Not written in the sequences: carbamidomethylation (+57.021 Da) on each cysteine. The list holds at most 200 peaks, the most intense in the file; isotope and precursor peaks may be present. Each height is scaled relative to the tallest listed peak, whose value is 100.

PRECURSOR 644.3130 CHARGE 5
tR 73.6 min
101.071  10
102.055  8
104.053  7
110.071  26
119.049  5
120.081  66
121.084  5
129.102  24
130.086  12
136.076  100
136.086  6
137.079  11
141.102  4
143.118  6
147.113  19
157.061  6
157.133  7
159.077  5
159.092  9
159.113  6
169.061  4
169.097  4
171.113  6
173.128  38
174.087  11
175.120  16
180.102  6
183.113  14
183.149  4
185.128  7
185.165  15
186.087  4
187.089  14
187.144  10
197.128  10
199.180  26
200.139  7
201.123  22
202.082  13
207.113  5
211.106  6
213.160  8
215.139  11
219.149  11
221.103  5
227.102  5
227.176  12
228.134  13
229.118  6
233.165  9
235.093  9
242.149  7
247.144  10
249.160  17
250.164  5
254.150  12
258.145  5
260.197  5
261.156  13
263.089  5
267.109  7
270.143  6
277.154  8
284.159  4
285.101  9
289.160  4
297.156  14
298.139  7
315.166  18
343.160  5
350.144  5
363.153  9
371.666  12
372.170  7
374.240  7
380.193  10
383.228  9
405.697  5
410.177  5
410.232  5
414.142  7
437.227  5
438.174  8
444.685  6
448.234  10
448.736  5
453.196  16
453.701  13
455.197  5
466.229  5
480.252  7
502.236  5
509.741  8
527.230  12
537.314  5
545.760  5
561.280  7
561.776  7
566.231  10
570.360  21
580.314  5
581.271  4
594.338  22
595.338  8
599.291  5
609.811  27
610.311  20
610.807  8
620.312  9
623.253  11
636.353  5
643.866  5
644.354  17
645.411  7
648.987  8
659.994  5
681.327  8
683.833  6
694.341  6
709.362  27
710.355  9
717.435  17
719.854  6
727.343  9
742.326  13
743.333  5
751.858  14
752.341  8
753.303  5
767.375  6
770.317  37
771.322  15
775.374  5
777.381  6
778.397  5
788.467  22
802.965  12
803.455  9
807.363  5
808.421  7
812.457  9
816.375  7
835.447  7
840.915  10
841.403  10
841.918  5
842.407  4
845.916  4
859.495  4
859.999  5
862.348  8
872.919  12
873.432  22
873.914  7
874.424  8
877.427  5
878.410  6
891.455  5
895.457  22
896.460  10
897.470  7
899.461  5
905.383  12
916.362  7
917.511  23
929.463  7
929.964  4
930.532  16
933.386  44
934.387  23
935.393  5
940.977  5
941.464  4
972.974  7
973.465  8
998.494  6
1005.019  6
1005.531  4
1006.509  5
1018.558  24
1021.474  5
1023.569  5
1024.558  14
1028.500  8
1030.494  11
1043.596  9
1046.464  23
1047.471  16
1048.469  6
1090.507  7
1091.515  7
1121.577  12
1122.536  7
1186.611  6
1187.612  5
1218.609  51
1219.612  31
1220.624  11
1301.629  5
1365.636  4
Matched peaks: 136.076 Imm-Y, 120.081 Imm-F, 1218.609 y10, 933.386 b8, 173.128 internal-SI-CO, 770.317 b7, 1219.612 y10+i, 609.811 y10^2, 709.362 y5, 110.071 Imm-H, 199.180 internal-LL-CO, 129.102 y1-H2O, 1046.464 b9, 934.387 b8+i, 201.123 internal-SI, 594.338 y4, 895.457 y7, 610.311 y10^2+i, 147.113 y1, 315.166 internal-LNS, 249.160 internal-YL-CO, 1047.471 b9+i, 771.322 b7+i, 297.156 internal-LNS-H2O, 183.113 internal-SI-H2O, 751.858 y12^2, 228.134 internal-LN, 202.082 internal-NS, 742.326 a7, 872.919 y14^2, 227.176 internal-LL, 130.086 y1-NH3, 527.230 internal-IEHM[Oxidation], 905.383 a8, 623.253 b6, 174.087 internal-NS-CO, 137.079 Imm-Y+i, 1220.624 y10+2i, 896.460 y7+i, 101.071 Imm-Q, 840.915 y14-CH4SO^2, 566.231 b5, 380.193 internal-IEH, 448.234 y7^2, 285.101 internal-HM[Oxidation], 595.338 y4+i, 277.154 internal-YL, 102.055 Imm-E, 438.174 b4, 648.987 y16^3, 916.362 b8-NH3, 897.470 y7+2i, 104.053 Imm-M, 200.139 internal-LN-CO, 561.280 y9^2, 816.375 y13^2, 808.421 y6, 414.142 internal-EHM[Oxidation], 972.974 y16^2, 929.463 y15^2, 267.109 internal-EH, 270.143 y6^3, 719.854 y12-CH4SO^2, 1048.469 b9+2i, 1006.509 y8-H2O, 940.977 y16-CH4SO^2, 1021.474 y17-NH3^2, 343.160 internal-VDQ, 743.333 a7+i, 227.102 internal-PE, 121.084 Imm-F+i, 935.393 b8+2i, 753.303 b7-NH3, 448.736 y7^2+i, 410.177 a4, 250.164 internal-YL-CO+i, 807.363 y13-H2O^2, 169.061 b2-NH3, 929.964 y15^2+i, 1365.636 y11, 289.160 y4-NH3^2, 186.087 b2
Ranking:
1. ANDHQGFYLLNSIIEHM[Oxidation]PPESVDQYRK (0.99)
Elemental formula: C142H213N39O45S
Mass error: -0.4 ppm
Explained intensity: 56%
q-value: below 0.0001
Protein match: Exportin-2 (CSE1L, P55060)
Residues: 742-768
Organism: Homo sapiens
Neutral mass: 3216.529 Da

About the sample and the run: The material is from Homo sapiens. Experimental condition: strain: VCaP; material: prostate cancer cell line. Digested with trypsin. Run on Q Exactive Plus, fragmented with HCD.